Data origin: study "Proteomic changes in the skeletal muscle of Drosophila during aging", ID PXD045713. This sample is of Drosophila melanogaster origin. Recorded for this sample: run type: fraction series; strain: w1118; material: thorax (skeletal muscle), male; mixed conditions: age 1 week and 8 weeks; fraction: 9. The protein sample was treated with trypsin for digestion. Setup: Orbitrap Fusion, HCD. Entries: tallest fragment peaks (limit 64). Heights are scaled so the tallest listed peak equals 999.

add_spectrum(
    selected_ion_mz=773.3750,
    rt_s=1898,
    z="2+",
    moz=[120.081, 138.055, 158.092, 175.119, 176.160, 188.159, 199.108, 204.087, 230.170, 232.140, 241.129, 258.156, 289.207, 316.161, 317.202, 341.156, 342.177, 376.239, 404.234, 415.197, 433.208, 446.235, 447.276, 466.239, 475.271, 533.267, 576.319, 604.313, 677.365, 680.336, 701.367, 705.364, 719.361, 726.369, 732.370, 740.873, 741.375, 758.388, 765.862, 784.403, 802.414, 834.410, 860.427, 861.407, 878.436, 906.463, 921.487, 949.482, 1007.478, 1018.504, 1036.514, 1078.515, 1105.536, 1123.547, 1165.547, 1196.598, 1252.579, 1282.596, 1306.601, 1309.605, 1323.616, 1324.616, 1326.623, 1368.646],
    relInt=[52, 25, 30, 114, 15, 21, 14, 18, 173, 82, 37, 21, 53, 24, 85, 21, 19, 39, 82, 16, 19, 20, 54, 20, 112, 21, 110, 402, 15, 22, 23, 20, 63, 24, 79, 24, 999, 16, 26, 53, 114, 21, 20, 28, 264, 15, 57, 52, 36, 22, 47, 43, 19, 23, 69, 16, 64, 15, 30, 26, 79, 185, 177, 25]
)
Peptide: (tmt)-SSAEPTFSSTM(ox)R
Conf.: 0.99
Other candidates: none in contention
Formula: C61[13C]4H105N16[15N]O24S | Calculated monoisotopic mass: 1544.7344 Da | Explained intensity: 72% | Bond coverage: 10 of 11 | Source protein: Short stop, isoform H (shot, A1Z9J3) | Location: 8777-8788 | Protein's organism: Drosophila melanogaster | Order not shown by the fragments: T10-M11
Annotation:
y1+	175.119
b1+	317.202
b2+	404.234
b3+	475.271
b4+	604.313
b5+	701.367
b6+	802.414
b7+	949.482
b8+	1036.514
b9+	1123.547
y1-NH3+	158.092
y2-CH4SO+	258.156
y4-CH4SO+	446.235
y5-CH4SO+	533.267
y6-CH4SO+	680.336
y8-CH4SO+	878.436
y9-CH4SO+	1007.478
y10-CH4SO+	1078.515
y11-CH4SO+	1165.547
b6-H2O+	784.403
b8-H2O+	1018.504
b9-H2O+	1105.536
a1+	289.207
a2+	376.239
a3+	447.276
a4+	576.319
a7+	921.487
precursor-CH4SO++	741.375
internal PTFS	433.208
imm(F)	120.081
cleaved tag	230.170